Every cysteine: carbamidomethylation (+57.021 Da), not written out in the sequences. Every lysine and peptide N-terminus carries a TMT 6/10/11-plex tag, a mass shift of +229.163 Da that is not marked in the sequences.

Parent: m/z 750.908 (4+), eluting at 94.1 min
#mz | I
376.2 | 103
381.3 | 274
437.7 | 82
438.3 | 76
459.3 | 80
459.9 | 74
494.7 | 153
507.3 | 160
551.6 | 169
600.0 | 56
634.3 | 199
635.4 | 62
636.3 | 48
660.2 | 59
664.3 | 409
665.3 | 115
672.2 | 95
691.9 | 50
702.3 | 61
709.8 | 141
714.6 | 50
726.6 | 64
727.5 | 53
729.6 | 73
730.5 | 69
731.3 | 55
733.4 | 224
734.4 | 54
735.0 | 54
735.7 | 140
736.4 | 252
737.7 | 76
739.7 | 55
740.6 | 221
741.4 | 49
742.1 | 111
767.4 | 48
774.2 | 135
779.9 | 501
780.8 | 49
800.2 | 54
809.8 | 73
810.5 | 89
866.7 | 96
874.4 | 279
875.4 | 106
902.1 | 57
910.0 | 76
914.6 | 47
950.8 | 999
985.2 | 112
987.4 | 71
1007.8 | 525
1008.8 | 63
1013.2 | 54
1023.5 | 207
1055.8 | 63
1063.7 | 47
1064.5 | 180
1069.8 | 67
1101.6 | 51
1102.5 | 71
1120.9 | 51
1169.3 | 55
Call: SLSFPILNPALSQSSQPSPPLPGSHGR
Probability: 90%
Other contenders: n/a
Monoisotopic mass: 2999.6032 Da
Matched intensity: 54%
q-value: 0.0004
Source protein: RING finger protein 214 (Rnf214, Q8BFU3)
Protein positions: 483-509
Organism: Mus musculus
Precursor neutral mass: 2999.603 Da
Matched peaks: b16(2+) or y19(2+) at 950.8; y20(2+) at 1007.8; y23(3+) at 779.9; b4 at 664.3; b6 at 874.4; b5(2+) at 381.3; a5 at 733.4; y19(3+) at 634.3; y21(2+) at 1064.5; y11(2+) or b8(2+) at 551.6; y21(3+) at 709.8; b4 iso1 at 665.3; b6 iso1 at 875.4; y17(2+) at 866.7; y20(3+) at 672.2; y14(2+) at 702.3; y18(2+) at 902.1; y23(2+) at 1169.3

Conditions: The biological material was derived from Mus musculus. Recorded for this sample: material: liver; strain: Collaborative Cross inbred strains (mixed); mixed: 10 Collaborative Cross mice of both sexes plus pooled reference channel. The protein sample was treated with trypsin for digestion. For these measurements the instrument was Orbitrap Fusion Lumos and fragmentation was done by CID. Fragments were measured at unit resolution, so match them within 0.5 m/z.